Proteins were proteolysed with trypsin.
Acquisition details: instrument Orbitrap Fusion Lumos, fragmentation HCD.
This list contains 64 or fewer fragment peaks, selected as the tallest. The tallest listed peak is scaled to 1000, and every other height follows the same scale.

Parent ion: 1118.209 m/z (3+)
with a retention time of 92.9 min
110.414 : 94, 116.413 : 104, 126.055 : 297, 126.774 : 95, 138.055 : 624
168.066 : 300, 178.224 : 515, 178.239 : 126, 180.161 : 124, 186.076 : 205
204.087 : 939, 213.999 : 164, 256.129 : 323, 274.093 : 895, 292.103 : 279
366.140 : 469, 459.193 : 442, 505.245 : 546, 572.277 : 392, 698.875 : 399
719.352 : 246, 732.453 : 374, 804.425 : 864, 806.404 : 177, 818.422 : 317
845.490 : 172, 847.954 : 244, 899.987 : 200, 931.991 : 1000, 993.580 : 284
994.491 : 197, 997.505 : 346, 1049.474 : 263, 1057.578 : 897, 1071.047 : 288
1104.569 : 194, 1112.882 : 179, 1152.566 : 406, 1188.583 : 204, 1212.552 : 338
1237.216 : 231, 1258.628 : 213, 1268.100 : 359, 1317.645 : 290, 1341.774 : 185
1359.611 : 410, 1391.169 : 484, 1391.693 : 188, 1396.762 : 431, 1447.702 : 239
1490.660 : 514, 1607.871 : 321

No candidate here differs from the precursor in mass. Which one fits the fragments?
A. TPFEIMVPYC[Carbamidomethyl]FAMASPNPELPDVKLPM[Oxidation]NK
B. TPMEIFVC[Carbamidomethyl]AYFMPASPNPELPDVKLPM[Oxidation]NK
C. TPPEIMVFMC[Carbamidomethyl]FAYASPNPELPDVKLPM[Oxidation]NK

Candidate B.

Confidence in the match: 0.98
Identified fragments:
mz,ion
256.129,PAS internal
459.193,b4
505.245,y4
572.277,b5
698.875,y12++
719.352,b6
804.425,y14++
818.422,b7
845.490,y7
847.954,y15++
899.987,y17-CH4SO++
931.991,y17++
993.580,y9-CH4SO
997.505,y18++
1049.474,b9
1057.578,y9
1071.047,y19++
1152.566,y20++
1212.552,b10
1268.100,y22++
1317.645,y23++
1359.611,b11
1391.169,y24++
1396.762,y12
1447.702,y25++
1490.660,b12
1607.871,y14